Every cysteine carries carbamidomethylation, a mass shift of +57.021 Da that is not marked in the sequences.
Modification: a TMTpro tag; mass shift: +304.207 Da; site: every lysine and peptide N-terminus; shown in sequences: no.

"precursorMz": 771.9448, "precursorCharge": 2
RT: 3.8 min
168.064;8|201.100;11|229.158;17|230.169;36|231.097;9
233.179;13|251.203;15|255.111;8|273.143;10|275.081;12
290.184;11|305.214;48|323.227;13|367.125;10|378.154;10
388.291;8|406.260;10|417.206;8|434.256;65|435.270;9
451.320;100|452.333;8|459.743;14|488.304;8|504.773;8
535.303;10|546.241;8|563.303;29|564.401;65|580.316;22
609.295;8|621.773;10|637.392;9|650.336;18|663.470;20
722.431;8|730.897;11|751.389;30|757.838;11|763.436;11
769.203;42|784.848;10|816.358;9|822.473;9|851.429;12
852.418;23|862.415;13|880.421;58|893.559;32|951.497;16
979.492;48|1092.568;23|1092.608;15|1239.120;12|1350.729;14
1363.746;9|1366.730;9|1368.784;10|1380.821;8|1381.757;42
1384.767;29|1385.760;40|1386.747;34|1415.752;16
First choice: EESTEVLK
Probability correct: 0.99
Formula: C55[13C]14H117N11[15N]4O23
Precursor error: -3.1 ppm
Intensity explained: 49%
Bond coverage: 7 of 7
Protein: Calpastatin (CAST, P20810)
Measured neutral mass: 1541.875 Da
Peaks accounted for:
168.064;8 = unknown|201.100;11 = unknown|229.158;17 = unknown|230.169;36 = unknown|231.097;9 = internal-TE
233.179;13 = unknown|251.203;15 = unknown|255.111;8 = unknown|273.143;10 = unknown|275.081;12 = unknown
290.184;11 = unknown|305.214;48 = whole tag|323.227;13 = unknown|367.125;10 = unknown|378.154;10 = unknown
388.291;8 = unknown|406.260;10 = a1|417.206;8 = unknown|434.256;65 = b1|435.270;9 = unknown
451.320;100 = y1|452.333;8 = unknown|459.743;14 = unknown|488.304;8 = unknown|504.773;8 = unknown
535.303;10 = a2|546.241;8 = unknown|563.303;29 = b2|564.401;65 = y2|580.316;22 = unknown
609.295;8 = unknown|621.773;10 = unknown|637.392;9 = unknown|650.336;18 = b3|663.470;20 = y3
722.431;8 = unknown|730.897;11 = unknown|751.389;30 = b4|757.838;11 = unknown|763.436;11 = prec-17^2
769.203;42 = unknown|784.848;10 = unknown|816.358;9 = unknown|822.473;9 = unknown|851.429;12 = unknown
852.418;23 = unknown|862.415;13 = b5-18|880.421;58 = b5|893.559;32 = y5|951.497;16 = a6
979.492;48 = b6|1092.568;23 = b7|1092.608;15 = y7-17|1239.120;12 = unknown|1350.729;14 = unknown
1363.746;9 = unknown|1366.730;9 = unknown|1368.784;10 = unknown|1380.821;8 = unknown|1381.757;42 = unknown
1384.767;29 = unknown|1385.760;40 = unknown|1386.747;34 = unknown|1415.752;16 = unknown

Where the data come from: The sample analysed here came from Homo sapiens. Sample details: run type: fraction series; material: spinal cord tissue; extract: high-pH reversed-phase peptide fraction; fraction: 49. Peptides were generated by digestion with trypsin. Instrument = Orbitrap Astral; fragmentation = HCD.